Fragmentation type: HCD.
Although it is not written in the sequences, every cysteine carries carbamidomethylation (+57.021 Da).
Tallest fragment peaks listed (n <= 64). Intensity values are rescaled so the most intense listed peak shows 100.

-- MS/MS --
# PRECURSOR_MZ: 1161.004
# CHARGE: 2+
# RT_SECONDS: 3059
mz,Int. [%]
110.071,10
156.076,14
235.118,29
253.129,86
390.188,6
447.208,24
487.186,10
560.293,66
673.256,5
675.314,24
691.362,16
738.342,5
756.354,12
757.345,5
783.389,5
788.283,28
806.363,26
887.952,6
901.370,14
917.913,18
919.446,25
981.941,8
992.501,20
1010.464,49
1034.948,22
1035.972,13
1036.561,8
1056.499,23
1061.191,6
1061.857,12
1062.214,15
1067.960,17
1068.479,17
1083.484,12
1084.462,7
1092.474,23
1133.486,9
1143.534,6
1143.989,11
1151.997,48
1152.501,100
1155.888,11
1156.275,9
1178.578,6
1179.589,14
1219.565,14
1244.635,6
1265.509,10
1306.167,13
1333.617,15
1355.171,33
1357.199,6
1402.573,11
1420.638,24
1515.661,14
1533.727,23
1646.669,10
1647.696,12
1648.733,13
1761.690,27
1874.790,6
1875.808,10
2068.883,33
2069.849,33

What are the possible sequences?
* GEDGQWDLSNYHLMDLGHPH | 0.99

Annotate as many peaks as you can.
imm(H) 110.071
y_1 156.076
y_2-H2O 235.118
y_2 253.129
y_3 390.188
y_4 447.208
b_5 487.186
y_5 560.293
b_6 673.256
y_6 675.314
b_7 788.283
y_7 806.363
b_8 901.370
y_15++ 917.913
y_8 919.446
y_16++ 981.941
y_17++ 1010.464
b_18++ 1034.948
y_9 1056.499
y_18++ 1067.960
b_19++ 1083.484
precursor-H2O++ 1151.997
precursor-NH3++ 1152.501
y_10 1219.565
b_11 1265.509
y_11 1333.617
b_12 1402.573
y_12 1420.638
b_13 1515.661
y_13 1533.727
b_14 1646.669
y_14 1648.733
b_15 1761.690
b_16 1874.790
b_16 iso1 1875.808
b_18 2068.883

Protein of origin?
C-Jun-amino-terminal kinase-interacting protein 3 (MAPK8IP3, Q9UPT6), residues 1027 to 1046.

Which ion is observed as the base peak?
Ion precursor-NH3++ is the peak at m/z 1152.501: the whole peptide after loss of ammonia.

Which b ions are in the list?
b5, b6, b7, b8, b11, b12, b13, b14, b15, b16, b18 and b19.